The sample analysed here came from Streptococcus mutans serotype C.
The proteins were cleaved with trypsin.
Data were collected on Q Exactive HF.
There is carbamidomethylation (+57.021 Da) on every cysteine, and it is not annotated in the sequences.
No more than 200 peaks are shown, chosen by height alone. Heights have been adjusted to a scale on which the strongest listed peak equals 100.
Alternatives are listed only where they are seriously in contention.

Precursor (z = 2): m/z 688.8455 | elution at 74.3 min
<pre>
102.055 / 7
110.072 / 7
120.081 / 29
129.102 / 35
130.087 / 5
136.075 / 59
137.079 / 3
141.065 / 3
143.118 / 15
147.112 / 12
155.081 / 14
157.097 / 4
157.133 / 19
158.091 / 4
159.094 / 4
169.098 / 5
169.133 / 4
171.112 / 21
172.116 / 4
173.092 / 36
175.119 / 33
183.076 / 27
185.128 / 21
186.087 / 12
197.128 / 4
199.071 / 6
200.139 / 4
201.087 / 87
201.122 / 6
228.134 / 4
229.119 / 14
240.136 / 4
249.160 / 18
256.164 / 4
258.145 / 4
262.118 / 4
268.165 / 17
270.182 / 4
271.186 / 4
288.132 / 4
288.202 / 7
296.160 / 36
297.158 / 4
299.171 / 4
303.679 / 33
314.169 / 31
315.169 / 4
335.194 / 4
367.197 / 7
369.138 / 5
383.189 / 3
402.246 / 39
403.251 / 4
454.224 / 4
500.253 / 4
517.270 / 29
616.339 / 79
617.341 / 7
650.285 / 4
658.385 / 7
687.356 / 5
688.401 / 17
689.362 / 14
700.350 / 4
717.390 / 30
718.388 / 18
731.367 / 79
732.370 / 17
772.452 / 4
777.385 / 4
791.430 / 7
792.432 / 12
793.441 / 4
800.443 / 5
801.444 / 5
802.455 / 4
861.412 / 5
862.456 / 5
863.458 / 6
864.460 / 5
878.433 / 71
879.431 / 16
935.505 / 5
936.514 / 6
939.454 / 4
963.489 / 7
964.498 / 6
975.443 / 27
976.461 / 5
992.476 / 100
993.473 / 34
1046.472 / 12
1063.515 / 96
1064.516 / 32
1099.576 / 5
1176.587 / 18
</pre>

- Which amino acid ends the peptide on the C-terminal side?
  The residue is arginine (R).

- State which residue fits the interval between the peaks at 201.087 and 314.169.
  Delta = 113.082; match: leucine or isoleucine (L/I) (residue mass 113.084).

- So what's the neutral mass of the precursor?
  From (m/z − 1.00728) × 2 we get 1375.676 Da.

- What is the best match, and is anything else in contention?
  EALANFDVDNLR (0.99)

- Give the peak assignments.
  992.48 y8, 1063.52 y9, 201.09 b2, 616.34 y5, 731.37 y6, 878.43 y7, 402.25 y3, 173.09 a2, 296.16 b3-H2O, 993.47 y8 13C, 175.12 y1, 1064.52 y9 13C, 314.17 b3, 517.27 y4, 120.08 imm(F), 975.44 b9, 183.08 b2-H2O, 185.13 int(AL), 157.13 int(AL-CO), 1176.59 y10, 732.37 y6 13C, 879.43 y7 13C, 186.09 int(AN), 367.20 b4-H2O, 288.20 y2, 102.06 a1, 617.34 y5 13C, 861.41 y7-NH3, 262.12 int(NF), 158.09 y1-NH3, 299.17 int(LAN), 228.13 int(NL), 200.14 int(NL-CO), 256.16 int(ALA), 403.25 y3 13C

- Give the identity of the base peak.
  m/z 992.476 is assigned as y8, that is, the last 8 residues (NFDVDNLR), charge 1+.

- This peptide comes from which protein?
  Histidinol-phosphate aminotransferase (hisC, Q8DTQ4), residues 40 to 51.

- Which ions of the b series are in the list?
  b2, b3 and b9.

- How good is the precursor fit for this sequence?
  With a calculated m/z of 688.8439, the error comes to +2.4 ppm.